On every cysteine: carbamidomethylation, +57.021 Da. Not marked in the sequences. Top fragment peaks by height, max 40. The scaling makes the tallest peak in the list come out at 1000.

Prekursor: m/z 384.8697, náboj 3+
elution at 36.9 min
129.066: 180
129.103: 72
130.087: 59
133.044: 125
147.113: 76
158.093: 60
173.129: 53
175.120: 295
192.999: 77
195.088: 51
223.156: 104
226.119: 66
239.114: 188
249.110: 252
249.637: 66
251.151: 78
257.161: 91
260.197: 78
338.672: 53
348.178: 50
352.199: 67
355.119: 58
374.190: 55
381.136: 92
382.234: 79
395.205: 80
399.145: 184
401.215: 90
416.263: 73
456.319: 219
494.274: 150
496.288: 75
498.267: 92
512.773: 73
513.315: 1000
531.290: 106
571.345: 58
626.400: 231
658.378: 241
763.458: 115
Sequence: GACTHIPQLR (confident, 99%)
Modified residues: only the fixed ones
Elemental formula: C48H81N17O14S
Calculated monoisotopic mass: 1151.5870 Da
Mass error: +0.3 ppm
Bond coverage: 6 of 9
Observed mass: 1151.587 Da
Explained peaks: b2 129.066, C(cam) immonium 133.044, y1-NH3 158.093, y1 175.120, int(HI-CO) 223.156, int(PQ) 226.119, int(TH) 239.114, int(HI) 251.151, y4 2+ 257.161, int(THI) 352.199, int(CTH-H2O) 381.136, y6 2+ 382.234, int(CTH) 399.145, y3 416.263, y4-NH3 496.288, y8 2+ 512.773, y4 513.315, y5 626.400, y6 763.458

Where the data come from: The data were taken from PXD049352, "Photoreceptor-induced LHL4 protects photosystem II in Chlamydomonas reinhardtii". Species of origin: Chlamydomonas reinhardtii. Proteolysis was carried out with trypsin. Acquisition instrument: Orbitrap Exploris 480.